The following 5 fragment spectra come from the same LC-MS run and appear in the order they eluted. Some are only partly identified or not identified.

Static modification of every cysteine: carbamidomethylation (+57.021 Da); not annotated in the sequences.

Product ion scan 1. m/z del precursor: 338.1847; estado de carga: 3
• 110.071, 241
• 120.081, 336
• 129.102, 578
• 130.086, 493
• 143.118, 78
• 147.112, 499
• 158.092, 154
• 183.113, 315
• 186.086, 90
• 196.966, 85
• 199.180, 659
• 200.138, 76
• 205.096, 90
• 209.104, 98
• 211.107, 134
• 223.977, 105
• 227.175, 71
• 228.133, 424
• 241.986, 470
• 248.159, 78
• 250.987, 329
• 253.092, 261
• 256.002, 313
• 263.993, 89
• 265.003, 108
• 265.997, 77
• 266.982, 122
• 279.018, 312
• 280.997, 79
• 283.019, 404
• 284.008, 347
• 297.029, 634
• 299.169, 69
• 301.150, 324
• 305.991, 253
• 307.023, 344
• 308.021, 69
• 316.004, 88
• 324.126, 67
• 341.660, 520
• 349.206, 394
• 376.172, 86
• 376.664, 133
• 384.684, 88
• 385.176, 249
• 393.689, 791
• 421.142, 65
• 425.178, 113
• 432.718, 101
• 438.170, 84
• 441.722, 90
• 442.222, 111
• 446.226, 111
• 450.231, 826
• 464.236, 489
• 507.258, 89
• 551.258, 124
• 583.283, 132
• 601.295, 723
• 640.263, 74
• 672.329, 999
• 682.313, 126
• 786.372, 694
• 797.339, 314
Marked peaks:
672.329	y6
450.231	y8^2
393.689	y7^2
601.295	y5
786.372	y7
199.180	a2
129.102	y1-H2O
147.112	y1
130.086	y1-NH3
464.236	y4
228.133	internal LN
349.206	y3
301.150	y5^2
253.092	internal HD
385.176	y7-NH3^2
110.071	Imm-H
158.092	internal NA-CO
583.283	y5-H2O
425.178	internal AHDT
446.226	y4-H2O
209.104	internal AH
186.086	internal NA
441.722	y8-NH3^2
384.684	y7-H2O^2
438.170	internal NAHD
248.159	y2
200.138	internal LN-CO
227.175	b2
299.169	internal LNA
Likeliest peptide: ILNAHDTTK (almost certain, 99%)

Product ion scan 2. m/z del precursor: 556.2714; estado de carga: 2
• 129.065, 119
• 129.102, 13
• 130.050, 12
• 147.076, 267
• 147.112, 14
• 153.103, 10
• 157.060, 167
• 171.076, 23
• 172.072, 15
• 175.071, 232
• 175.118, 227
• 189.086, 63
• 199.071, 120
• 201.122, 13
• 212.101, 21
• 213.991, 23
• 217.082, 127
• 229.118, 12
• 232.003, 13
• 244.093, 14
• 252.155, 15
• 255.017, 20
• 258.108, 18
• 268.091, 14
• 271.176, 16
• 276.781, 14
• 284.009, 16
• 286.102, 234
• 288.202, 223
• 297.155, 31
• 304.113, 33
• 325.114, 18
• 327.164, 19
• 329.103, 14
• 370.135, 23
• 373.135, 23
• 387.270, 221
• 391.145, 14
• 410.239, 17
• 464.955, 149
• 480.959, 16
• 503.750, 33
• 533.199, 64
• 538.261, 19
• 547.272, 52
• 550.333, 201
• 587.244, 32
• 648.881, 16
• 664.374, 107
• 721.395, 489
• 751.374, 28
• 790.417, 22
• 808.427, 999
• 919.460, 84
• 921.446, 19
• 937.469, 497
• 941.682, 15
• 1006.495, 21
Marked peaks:
808.427	y7
937.469	y8
721.395	y6
147.076	a2
286.102	b3-H2O
175.071	b2
175.118	y1
288.202	y2
387.270	y3
550.333	y4
157.060	b2-H2O
217.082	internal SE
199.071	internal SE-H2O
664.374	y5
919.460	y8-H2O
189.086	internal SE-CO
304.113	b3
503.750	y9-H2O^2
373.135	b4-H2O
790.417	y7-H2O
1006.495	y9-H2O
271.176	y2-NH3
172.072	internal GN
391.145	b4
Likeliest peptide: SSESGNYVIR (almost certain, 99%)

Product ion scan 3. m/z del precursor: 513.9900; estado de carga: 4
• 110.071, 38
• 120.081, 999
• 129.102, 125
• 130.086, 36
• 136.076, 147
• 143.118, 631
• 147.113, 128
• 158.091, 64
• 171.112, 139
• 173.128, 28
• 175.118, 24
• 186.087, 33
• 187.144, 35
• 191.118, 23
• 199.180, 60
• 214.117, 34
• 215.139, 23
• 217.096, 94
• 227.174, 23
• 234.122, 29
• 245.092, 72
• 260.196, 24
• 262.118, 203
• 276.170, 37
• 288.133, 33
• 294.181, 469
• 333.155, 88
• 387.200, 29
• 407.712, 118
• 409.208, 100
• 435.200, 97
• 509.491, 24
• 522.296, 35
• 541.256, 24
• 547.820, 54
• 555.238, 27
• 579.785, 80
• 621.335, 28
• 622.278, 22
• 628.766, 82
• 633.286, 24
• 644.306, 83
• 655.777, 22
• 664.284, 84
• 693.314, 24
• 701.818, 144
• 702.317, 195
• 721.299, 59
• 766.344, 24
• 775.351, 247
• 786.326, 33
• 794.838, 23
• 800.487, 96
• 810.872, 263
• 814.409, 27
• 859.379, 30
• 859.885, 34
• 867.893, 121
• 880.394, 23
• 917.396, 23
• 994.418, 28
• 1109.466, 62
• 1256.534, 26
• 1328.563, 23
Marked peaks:
120.081	Imm-F
143.118	a2
294.181	y2
810.872	y13^2
775.351	y12^2
702.317	y11^2 iso1
701.818	y11^2
171.112	b2
147.113	y1
129.102	y1-H2O
409.208	y3
644.306	y10^2
579.785	y9^2
110.071	Imm-H
276.170	y2-H2O
130.086	y1-NH3
522.296	y4
859.885	y14-H2O^2 iso1
859.379	y14-H2O^2
387.200	y6^2
766.344	b7
509.491	precursor-H2O^4
880.394	b15^2
Likeliest peptide: GLFN[+0.9840]AFDENRDNHIDFK (highly likely, 90%); alternatively GLFNAFDENRDNHIDFK at M+1 (less likely, 5%)
The 1 Da shift has two readings: isotope or deamidation.

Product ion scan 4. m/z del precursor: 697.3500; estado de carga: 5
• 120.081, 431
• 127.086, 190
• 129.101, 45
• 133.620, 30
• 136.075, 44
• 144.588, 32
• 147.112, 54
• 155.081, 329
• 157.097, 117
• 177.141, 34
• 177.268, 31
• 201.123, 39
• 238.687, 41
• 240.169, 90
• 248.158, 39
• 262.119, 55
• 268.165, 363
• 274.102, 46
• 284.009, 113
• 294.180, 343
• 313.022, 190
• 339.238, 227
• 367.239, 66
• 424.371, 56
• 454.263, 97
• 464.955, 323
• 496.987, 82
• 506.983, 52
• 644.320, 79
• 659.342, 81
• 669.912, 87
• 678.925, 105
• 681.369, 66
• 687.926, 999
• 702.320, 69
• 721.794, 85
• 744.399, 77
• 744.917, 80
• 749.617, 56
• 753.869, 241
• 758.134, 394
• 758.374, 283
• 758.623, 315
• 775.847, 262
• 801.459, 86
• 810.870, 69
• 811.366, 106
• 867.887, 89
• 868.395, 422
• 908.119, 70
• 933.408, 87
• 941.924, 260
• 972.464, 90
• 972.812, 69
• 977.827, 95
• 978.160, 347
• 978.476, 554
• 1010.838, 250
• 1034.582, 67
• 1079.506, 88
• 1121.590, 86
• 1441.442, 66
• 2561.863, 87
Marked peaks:
120.081	Imm-F
868.395	y14^2
268.165	b3
978.160	y25^3
294.180	y2
155.081	b2
775.847	y12^2
941.924	y15^2
339.238	a4
127.086	a2
811.366	y13^2
454.263	b5
240.169	a3
933.408	y15-NH3^2
659.342	y5
702.320	y11^2
367.239	b4
147.112	y1
274.102	internal SEG
129.101	y1-H2O
Likeliest peptide: GPLVSPPIRPSLSEGLFNAFDENRDN[+0.9840]HIDFK (about even, 50%); alternatively GPLVSPPIRPSLSEGLFNAFDEN[+0.9840]RDNHIDFK (about even, 40%)
Positional isomers that this scan does not fully resolve.

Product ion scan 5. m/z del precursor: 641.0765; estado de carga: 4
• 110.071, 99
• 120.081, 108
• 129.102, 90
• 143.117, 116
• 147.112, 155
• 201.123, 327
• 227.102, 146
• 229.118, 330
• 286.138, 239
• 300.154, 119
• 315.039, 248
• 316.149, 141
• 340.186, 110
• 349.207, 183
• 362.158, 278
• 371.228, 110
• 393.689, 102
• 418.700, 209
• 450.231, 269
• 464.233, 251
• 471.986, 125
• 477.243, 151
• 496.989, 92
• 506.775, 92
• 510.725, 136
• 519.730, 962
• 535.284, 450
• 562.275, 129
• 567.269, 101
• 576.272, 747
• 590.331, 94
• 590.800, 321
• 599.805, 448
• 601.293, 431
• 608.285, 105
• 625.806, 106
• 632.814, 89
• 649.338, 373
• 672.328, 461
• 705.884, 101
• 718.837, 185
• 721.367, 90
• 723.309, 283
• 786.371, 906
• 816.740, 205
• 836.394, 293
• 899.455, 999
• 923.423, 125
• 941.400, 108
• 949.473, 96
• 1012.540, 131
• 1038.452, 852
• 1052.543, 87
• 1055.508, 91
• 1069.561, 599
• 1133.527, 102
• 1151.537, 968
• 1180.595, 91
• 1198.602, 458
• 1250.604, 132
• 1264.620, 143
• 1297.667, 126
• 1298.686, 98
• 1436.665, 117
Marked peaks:
899.455	y8
1151.537	b10
786.371	y7
576.272	b10^2
1069.561	y10
672.328	y6
1198.602	y11
535.284	y10^2
599.805	y11^2
601.293	y5
649.338	y12^2
229.118	internal DL
201.123	internal LS
590.800	y11-H2O^2
836.394	b7
723.309	internal PELHMD
450.231	y8^2
464.233	y4
286.138	internal VEG
418.700	b7^2
816.740	y22^3
349.207	y3
147.112	y1
477.243	internal PELH
227.102	internal PE
1264.620	b11
316.149	internal DLS
1012.540	y9
1297.667	y12
300.154	internal EGI
340.186	b3
608.285	internal PELHM
393.689	y7^2
1133.527	b10-H2O
705.884	y13^2
567.269	b10-H2O^2
110.071	Imm-H
949.473	b8
590.331	b5
506.775	y9^2
1180.595	y11-H2O
129.102	y1-H2O
721.367	b6
632.814	b11^2
Likeliest peptide: IPELHMDLSDIVEGILNAHDTTK (almost certain, 98%)

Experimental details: The sample originates from Homo sapiens. Fragmentation was carried out by HCD.